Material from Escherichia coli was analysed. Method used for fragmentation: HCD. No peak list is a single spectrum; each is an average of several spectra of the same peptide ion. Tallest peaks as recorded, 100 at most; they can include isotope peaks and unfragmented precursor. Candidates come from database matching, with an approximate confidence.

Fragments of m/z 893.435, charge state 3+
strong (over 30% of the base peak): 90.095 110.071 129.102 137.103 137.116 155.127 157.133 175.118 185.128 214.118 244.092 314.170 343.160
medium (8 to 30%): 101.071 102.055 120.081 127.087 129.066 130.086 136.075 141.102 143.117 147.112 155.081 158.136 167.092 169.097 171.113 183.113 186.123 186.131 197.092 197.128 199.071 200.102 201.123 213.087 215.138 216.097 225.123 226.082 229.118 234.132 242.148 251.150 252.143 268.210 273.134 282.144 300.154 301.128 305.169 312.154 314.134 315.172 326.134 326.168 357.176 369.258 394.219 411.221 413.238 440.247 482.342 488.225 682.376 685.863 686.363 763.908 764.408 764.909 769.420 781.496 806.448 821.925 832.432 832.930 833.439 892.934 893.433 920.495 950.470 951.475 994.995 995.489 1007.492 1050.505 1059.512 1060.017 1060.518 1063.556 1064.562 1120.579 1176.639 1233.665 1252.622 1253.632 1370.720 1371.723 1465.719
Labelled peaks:
| m/z | ion |
|---|---|
| 175.118 | y1 +R |
| 950.470 | y8 |
| 1063.556 | y9 +I |
| 1176.639 | y10 +L |
| 214.118 | b2 +VN |
| 343.160 | b3 +E |
| 197.092 | b2-NH3 |
| 326.134 | b3-NH3 |
| 186.123 | a2 |
| 893.433 | parent^3 |
| 357.176 | int(NEI) |
| 102.055 | immonium E |
| 110.071 | immonium H |
| 136.075 | immonium Y |
| 951.475 | y8 isotope |
| 1064.562 | y9 isotope |
Interpretation: VNEIET[GG]YMDGVHLIC[Carbamidomethyl]TTAKVDR (confidence 80%); alternatively VNEIET[GG]YMDVGHLIC[Carbamidomethyl]TTAKVDR (confidence 5%)
The peaks leave doubt about the order of one residue pair.